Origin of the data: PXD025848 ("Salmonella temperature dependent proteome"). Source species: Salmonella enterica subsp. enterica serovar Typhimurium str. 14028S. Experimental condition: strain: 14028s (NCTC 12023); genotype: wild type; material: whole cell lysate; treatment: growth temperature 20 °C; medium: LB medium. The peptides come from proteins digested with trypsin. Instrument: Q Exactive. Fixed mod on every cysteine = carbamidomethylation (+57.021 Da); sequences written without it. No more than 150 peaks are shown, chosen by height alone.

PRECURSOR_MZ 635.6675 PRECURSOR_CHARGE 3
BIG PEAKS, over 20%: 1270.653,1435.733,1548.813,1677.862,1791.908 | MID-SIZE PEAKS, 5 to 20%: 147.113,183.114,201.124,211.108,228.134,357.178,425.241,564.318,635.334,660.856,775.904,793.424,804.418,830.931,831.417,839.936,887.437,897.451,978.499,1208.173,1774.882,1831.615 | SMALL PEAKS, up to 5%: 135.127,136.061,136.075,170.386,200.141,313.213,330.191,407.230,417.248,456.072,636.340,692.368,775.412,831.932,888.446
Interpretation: LNEIDRVSGQTQFNGVK (high)
Error: +2.9 ppm
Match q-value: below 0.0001
Precursor neutral mass: 1903.981 Da
Stretches of unproven order: R6-S8, G9-Q10, N14-V16
Fragment ions:
147.113: y1
200.141: a2
211.108: b2-17
228.134: b2
357.178: b3
417.248: y4
564.318: y5
660.856: y12^2
692.368: y6
775.412: y7-18
793.424: y7
830.931: y15-17^2
887.437: y16-18^2
978.499: y9
1435.733: y13
1548.813: y14
1677.862: y15
1774.882: y16-17
1791.908: y16